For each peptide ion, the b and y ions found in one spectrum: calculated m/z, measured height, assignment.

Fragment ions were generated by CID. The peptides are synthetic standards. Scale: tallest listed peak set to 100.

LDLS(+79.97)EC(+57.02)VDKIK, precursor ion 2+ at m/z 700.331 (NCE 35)
1. 229.118 12 <b2>
2. 260.197 38 <y2>
3. 301.697 2 <y5 2+>
4. 342.202 12 <b3>
5. 381.713 6 <y6 2+>
6. 388.292 73 <y3>
7. 446.234 8 <y7 2+>
8. 503.319 37 <y4>
9. 509.201 10 <b4>
10. 529.733 16 <y8 2+>
11. 570.736 43 <b9 2+>
12. 586.275 98 <y9 2+>
13. 602.387 24 <y5>
14. 627.278 7 <b10 2+>
15. 638.243 27 <b5>
16. 643.789 100 <y10 2+>
17. 762.418 55 <y6>
18. 798.274 2 <b6>
19. 891.460 49 <y7>
20. 897.342 9 <b7>
21. 1012.369 38 <b8>
22. 1058.459 16 <y8>
23. 1140.464 16 <b9>
24. 1171.543 3 <y9>
25. 1253.548 30 <b10>
26. 1286.570 2 <y10>

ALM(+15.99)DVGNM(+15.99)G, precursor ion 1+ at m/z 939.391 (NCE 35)
1. 332.164 1 <b3>
2. 337.118 4 <y3>
3. 394.139 11 <y4>
4. 447.191 13 <b4>
5. 493.208 17 <y5>
6. 546.259 63 <b5>
7. 603.281 15 <b6>
8. 608.234 19 <y6>
9. 717.324 28 <b7>
10. 755.270 29 <y7>
11. 864.359 100 <b8>
12. 868.354 1 <y8>

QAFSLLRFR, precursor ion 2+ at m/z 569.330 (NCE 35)
1. 175.119 46 <y1>
2. 200.103 15 <b2>
3. 322.187 69 <y2>
4. 347.171 46 <b3>
5. 352.732 8 <y5 2+>
6. 396.248 31 <y6 2+>
7. 408.740 8 <b7 2+>
8. 434.203 69 <b4>
9. 469.782 100 <y7 2+>
10. 478.288 23 <y3>
11. 482.274 23 <b8 2+>
12. 505.301 69 <y8 2+>
13. 547.287 92 <b5>
14. 591.373 31 <y4>
15. 704.457 31 <y5>
16. 791.489 38 <y6>
17. 816.473 54 <b7>
18. 938.557 46 <y7>
19. 963.541 100 <b8>
20. 1009.594 15 <y8>

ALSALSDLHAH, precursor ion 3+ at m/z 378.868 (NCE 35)
1. 185.128 10 <b2>
2. 227.114 2 <y2>
3. 239.132 5 <y4 2+>
4. 272.160 1 <b3>
5. 340.162 3 <y6 2+>
6. 343.198 2 <b4>
7. 364.173 1 <y3>
8. 396.704 8 <y7 2+>
9. 432.222 6 <y8 2+>
10. 454.745 1 <b9 2+>
11. 475.738 100 <y9 2+>
12. 477.257 3 <y4>
13. 532.280 2 <y10 2+>

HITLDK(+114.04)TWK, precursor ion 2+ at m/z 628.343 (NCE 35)
1. 251.150 33 <b2>
2. 333.192 3 <y2>
3. 352.198 3 <b3>
4. 434.240 3 <y3>
5. 465.282 2 <b4>
6. 503.272 2 <y7 2+>
7. 555.291 3 <b8 2+>
8. 559.814 5 <y8 2+>
9. 580.309 14 <b5>
10. 676.378 16 <y4>
11. 791.405 7 <y5>
12. 822.447 4 <b6>
13. 904.489 11 <y6>
14. 923.495 4 <b7>
15. 1005.536 100 <y7>
16. 1109.574 5 <b8>
17. 1118.620 12 <y8>

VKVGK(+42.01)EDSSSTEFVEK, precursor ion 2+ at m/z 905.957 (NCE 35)
1. 276.155 7 <y2>
2. 327.239 28 <b3>
3. 375.224 34 <y3>
4. 384.261 2 <b4>
5. 463.727 3 <y8 2+>
6. 486.753 2 <b9 2+>
7. 507.243 4 <y9 2+>
8. 522.292 67 <y4>
9. 554.366 11 <b5>
10. 564.756 4 <y10 2+>
11. 629.278 2 <y11 2+>
12. 645.315 10 <b12 2+>
13. 651.335 21 <y5>
14. 683.409 40 <b6>
15. 714.330 9 <y12 2+>
16. 718.849 5 <b13 2+>
17. 742.841 16 <y13 2+>
18. 752.383 18 <y6>
19. 792.375 20 <y14 2+>
20. 798.436 88 <b7>
21. 832.904 30 <b15 2+>
22. 839.415 14 <y7>
23. 856.423 44 <y15 2+>
24. 885.468 6 <b8>
25. 926.447 35 <y8>
26. 972.500 27 <b9>
27. 1013.479 100 <y9>
28. 1059.532 16 <b10>
29. 1128.505 68 <y10>
30. 1257.548 87 <y11>
31. 1289.622 48 <b12>
32. 1427.654 14 <y12>
33. 1436.690 39 <b13>
34. 1484.675 81 <y13>
35. 1535.759 35 <b14>
36. 1583.744 52 <y14>
37. 1664.801 15 <b15>

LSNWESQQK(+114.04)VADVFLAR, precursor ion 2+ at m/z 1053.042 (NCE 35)
1. 359.240 8 <y3>
2. 501.246 5 <b4>
3. 506.309 45 <y4>
4. 566.827 3 <y9 2+>
5. 605.377 61 <y5>
6. 608.291 2 <b9 2+>
7. 630.288 9 <b5>
8. 630.857 4 <y10 2+>
9. 657.826 3 <b10 2+>
10. 717.320 4 <b6>
11. 720.404 46 <y6>
12. 738.402 5 <y12 2+>
13. 750.857 2 <b12 2+>
14. 791.441 100 <y7>
15. 800.392 1 <b13 2+>
16. 802.923 4 <y13 2+>
17. 845.379 8 <b7>
18. 873.926 3 <b14 2+>
19. 890.509 65 <y8>
20. 895.963 34 <y14 2+>
21. 930.468 3 <b15 2+>
22. 952.984 17 <y15 2+>
23. 965.987 2 <b16 2+>
24. 973.437 21 <b8>
25. 996.500 85 <y16 2+>
26. 1132.647 46 <y9>
27. 1215.575 15 <b9>
28. 1260.706 30 <y10>
29. 1314.644 30 <b10>
30. 1385.681 16 <b11>
31. 1388.765 18 <y11>
32. 1475.797 65 <y12>
33. 1500.708 21 <b12>
34. 1599.776 22 <b13>
35. 1604.839 21 <y13>
36. 1746.845 12 <b14>
37. 1790.918 2 <y14>
38. 1859.929 8 <b15>
39. 1930.966 11 <b16>

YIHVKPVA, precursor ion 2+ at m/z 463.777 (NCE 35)
1. 277.155 6 <b2>
2. 286.176 6 <y3>
3. 325.703 100 <y6 2+>
4. 369.719 4 <b6 2+>
5. 382.245 6 <y7 2+>
6. 414.271 25 <y4>
7. 419.253 47 <b7 2+>
8. 513.282 24 <b4>
9. 641.377 2 <b5>
10. 650.398 28 <y6>
11. 837.498 2 <b7>

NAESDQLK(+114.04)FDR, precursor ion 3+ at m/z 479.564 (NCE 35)
1. 175.119 5 <y1>
2. 186.087 18 <b2>
3. 290.146 7 <y2>
4. 315.130 9 <b3>
5. 340.180 34 <y4 2+>
6. 396.722 15 <y5 2+>
7. 402.162 2 <b4>
8. 437.214 50 <y3>
9. 460.751 20 <y6 2+>
10. 500.738 8 <b8 2+>
11. 517.189 4 <b5>
12. 518.265 7 <y7 2+>
13. 561.781 45 <y8 2+>
14. 626.302 100 <y9 2+>
15. 631.786 3 <b10 2+>
16. 645.247 5 <b6>
17. 661.820 25 <y10 2+>
18. 679.352 27 <y4>
19. 758.332 4 <b7>
20. 792.436 2 <y5>